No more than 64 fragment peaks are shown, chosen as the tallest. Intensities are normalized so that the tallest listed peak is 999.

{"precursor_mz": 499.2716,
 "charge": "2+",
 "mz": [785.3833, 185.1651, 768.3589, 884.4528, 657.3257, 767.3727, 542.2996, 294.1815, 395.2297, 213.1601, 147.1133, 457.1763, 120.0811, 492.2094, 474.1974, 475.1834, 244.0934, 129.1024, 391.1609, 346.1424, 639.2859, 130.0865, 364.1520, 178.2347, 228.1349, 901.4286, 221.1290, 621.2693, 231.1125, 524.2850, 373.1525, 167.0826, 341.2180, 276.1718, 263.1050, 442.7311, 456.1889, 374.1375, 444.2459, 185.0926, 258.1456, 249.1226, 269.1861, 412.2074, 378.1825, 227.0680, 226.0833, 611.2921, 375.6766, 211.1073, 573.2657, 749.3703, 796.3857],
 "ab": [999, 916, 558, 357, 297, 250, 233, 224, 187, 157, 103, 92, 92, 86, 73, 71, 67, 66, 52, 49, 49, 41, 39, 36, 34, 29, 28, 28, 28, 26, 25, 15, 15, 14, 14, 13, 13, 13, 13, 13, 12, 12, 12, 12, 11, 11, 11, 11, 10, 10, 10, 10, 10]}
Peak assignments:
ion	m/z
y1 +K	147.1133
y2 +F	294.1815
y3 +T	395.2297
y4 +F	542.2996
y5 +D	657.3257
y6 +Q	785.3833
y7 +V	884.4528
y7++	442.7311
b2 +LV	213.1601
b3 +Q	341.2180
y1-H2O	129.1024
y1-NH3	130.0865
y2-H2O	276.1718
y4-H2O	524.2850
y6-H2O	767.3727
y6-NH3	768.3589
a2	185.1651
internal FT-CO	221.1290
internal VQ	228.1349
internal FT-H2O	231.1125
internal QD	244.0934
internal FT	249.1226
internal DF	263.1050
internal DFT-H2O	346.1424
internal DFT	364.1520
internal QDF	391.1609
internal QDFT	492.2094
imm. F	120.0811
Match: LVQDFTFK (0.99)
Formula: C48H72N10O13
Mass error: +0.6 ppm
Explained intensity: 89%
Bonds covered: 7 of 7
Protein: THO complex subunit 3 (LOC113494675, A0A7E5VKT1)
Location: 98-105
Taxon: Trichoplusia ni

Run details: Organisms in this study: Spodoptera frugiperda and Trichoplusia ni. Sample details: strain: High Five; material: cells; extract: tryptic peptides, high pH reversed-phase prefractionated; method: MaxQuant Andromeda peak list, HCD FTMS. The proteins were cleaved with trypsin. The peak lists were processed by MaxQuant, which moves fragments of known charge to their 1+ m/z.